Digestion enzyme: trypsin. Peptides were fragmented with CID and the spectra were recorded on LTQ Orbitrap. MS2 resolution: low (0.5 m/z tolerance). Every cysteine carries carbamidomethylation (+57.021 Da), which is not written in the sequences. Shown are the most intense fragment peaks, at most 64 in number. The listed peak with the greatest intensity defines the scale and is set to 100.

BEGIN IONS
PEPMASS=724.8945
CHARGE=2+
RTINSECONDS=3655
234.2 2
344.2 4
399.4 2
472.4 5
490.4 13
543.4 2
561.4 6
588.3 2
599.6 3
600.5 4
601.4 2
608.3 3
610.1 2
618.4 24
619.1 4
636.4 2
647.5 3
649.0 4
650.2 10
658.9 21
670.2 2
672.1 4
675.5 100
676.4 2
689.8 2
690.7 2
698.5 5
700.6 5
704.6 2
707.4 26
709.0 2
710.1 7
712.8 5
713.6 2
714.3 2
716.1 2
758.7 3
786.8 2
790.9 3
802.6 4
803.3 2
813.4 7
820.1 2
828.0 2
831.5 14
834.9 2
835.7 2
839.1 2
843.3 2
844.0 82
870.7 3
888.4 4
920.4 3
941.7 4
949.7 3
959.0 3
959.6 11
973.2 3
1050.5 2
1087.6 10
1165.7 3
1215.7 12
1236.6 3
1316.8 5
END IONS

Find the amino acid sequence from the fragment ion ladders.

Given a precursor m/z of 724.8945 and a charge of 2+, the neutral mass equals 1447.774 Da.

y fragments, read from the C-terminus, starting with one water and one proton (19.018):
y2 234.2: +215.2 = a mass that would fit K/Q + S, or N + T
y4 490.4: +256.2 = a gap consistent with K/Q + K/Q
y5 561.4: +71.0 = A
y6 618.4: +57.0 = G
y8 802.6: +184.2 = a mass that would fit A + L/I, or P + S
y9 949.7: +147.1 = F
y10 1050.5: +100.8 = T
y11 1165.7: +115.2 = D
y12 1236.6: +70.9 = A
MH+ exceeds the last y ion by 212.2, corresponding to a mass that would fit D + P, or L/I + V

Reading from the N-terminal end, the b series starts at a proton (1.007):
b ion 399.4: +398.4 = unidentified residues
b ion 647.5: +248.1 = a mass that would fit F + T, or M(+15.99) + T
b ion 831.5: +184.0 = a mass that would fit A + L/I, or P + S
b ion 888.4: +56.9 = G
b ion 959.6: +71.2 = A
b ion 1087.6: +128.0 = K/Q
b ion 1215.7: +128.1 = K/Q
b ion 1316.8: +101.1 = T
Last b -> MH+ - H2O (whole peptide): 114.0 = N

What the steps support is [gap 212.2]ADTF[gap 184.0]GA(K/Q)(K/Q)TN; they leave the rest open.

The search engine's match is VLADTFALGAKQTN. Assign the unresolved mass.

212.2 Da is VL, whose residues add up to 212.152.
184.0 Da is AL, whose residues add up to 184.121.
Peptide mass: 1447.767 Da (calculated).

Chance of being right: 99%
Peak annotations: y(2) 234.2; y(3)-H2O 344.2; b(4) 399.4; y(4) 490.4; y(5)-H2O 543.4; y(5) 561.4; y(6) 618.4; b(6) 647.5; b(13)-H2O++ 650.2; b(13)++ 658.9; y(13)++ 675.5; prec-H2O++ 716.1; y(8) 802.6; b(8)-H2O 813.4; b(8) 831.5; b(9) 888.4; y(9) 949.7; b(10) 959.6; y(10) 1050.5; b(11) 1087.6; y(11) 1165.7; b(12) 1215.7; y(12) 1236.6; b(13) 1316.8